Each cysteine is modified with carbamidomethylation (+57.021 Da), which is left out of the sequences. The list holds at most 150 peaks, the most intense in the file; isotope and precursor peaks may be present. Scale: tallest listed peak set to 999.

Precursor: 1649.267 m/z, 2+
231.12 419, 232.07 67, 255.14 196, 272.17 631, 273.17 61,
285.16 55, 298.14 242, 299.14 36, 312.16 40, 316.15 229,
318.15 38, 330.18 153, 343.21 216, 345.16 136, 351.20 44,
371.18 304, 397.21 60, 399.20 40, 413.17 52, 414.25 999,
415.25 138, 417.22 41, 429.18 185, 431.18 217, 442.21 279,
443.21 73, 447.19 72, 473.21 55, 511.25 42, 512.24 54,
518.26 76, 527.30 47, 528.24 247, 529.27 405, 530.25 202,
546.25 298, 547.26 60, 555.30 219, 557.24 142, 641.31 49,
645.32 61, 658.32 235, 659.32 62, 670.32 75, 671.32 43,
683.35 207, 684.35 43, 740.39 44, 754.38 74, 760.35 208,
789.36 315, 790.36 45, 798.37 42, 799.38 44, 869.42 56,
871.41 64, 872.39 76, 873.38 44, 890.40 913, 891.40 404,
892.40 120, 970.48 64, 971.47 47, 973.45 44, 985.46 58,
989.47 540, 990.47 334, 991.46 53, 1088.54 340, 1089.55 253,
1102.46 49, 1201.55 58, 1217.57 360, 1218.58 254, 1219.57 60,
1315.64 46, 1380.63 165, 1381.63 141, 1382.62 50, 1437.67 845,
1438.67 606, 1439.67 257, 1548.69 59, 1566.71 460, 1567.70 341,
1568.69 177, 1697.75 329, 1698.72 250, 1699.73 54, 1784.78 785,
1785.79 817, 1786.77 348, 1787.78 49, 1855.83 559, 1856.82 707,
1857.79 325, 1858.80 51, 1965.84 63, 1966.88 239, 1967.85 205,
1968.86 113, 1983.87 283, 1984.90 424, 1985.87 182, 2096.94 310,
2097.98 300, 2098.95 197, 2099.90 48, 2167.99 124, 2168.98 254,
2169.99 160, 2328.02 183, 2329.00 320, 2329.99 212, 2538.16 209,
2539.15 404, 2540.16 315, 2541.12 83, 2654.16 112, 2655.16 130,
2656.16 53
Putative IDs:
  VMVSEIDPICALQAAMEGYEVVTMEDAAPR via the M+2 peak, probability 0.60
  VMVSEIDPICALQ(deam)AAMEGYEVVTMEDAAPR via the M+1 peak, probability 0.30
The extra dalton could be deamidation or an isotope peak.
Ion assignments (first sequence): 231.12 b_2; 232.07 internal-CA; 255.14 y_2-NH3; 272.17 y_2; 273.17 y_2 13C; 298.14 internal-VSE-H2O; 316.15 internal-VSE; 318.15 internal-MVS; 330.18 b_3; 343.21 y_3; 345.16 internal-ICA; 371.18 internal-PIC; 399.20 b_4-H2O; 414.25 y_4; 415.25 y_4 13C; 417.22 b_4; 442.21 internal-PICA; 443.21 internal-PICA 13C; 447.19 internal-MVSE; 511.25 y_5-H2O; 512.24 y_5-NH3; 518.26 a_5; 528.24 b_5-H2O; 529.27 y_5; 546.25 b_5; 547.26 b_5 13C; 555.30 internal-PICAL; 658.32 y_6; 659.32 y_6 13C; 683.35 internal-PICALQ; 684.35 internal-PICALQ 13C; 789.36 y_7; 790.36 y_7 13C; 871.41 b_8; 872.39 y_8-H2O; 890.40 y_8; 891.40 y_8 13C; 892.40 y_8 13C2; 971.47 y_9-H2O; 989.47 y_9; 990.47 y_9 13C; 1088.54 y_10; 1089.55 y_10 13C; 1217.57 y_11; 1218.58 y_11 13C; 1219.57 y_11 13C2; 1380.63 y_12; 1381.63 y_12 13C; 1382.62 y_12 13C2; 1437.67 y_13; 1438.67 y_13 13C; 1439.67 y_13 13C2; 1548.69 y_14-H2O; 1566.71 y_14; 1567.70 y_14 13C; 1697.75 y_15; 1967.85 y_18; 1968.86 y_18 13C

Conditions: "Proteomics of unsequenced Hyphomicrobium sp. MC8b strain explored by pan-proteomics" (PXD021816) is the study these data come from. Biological source: Hyphomicrobium sp. MC8b. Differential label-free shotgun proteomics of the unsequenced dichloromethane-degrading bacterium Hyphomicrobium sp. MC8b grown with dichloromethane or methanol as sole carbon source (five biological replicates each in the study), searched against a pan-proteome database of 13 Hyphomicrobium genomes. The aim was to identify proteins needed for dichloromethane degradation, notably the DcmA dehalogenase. Sample details: strain: MC8b; material: cells; medium: mineral minimal medium; time: exponential phase; genome: PRJEB40967. Proteolysis: trypsin. Analysis was carried out on Q Exactive HF.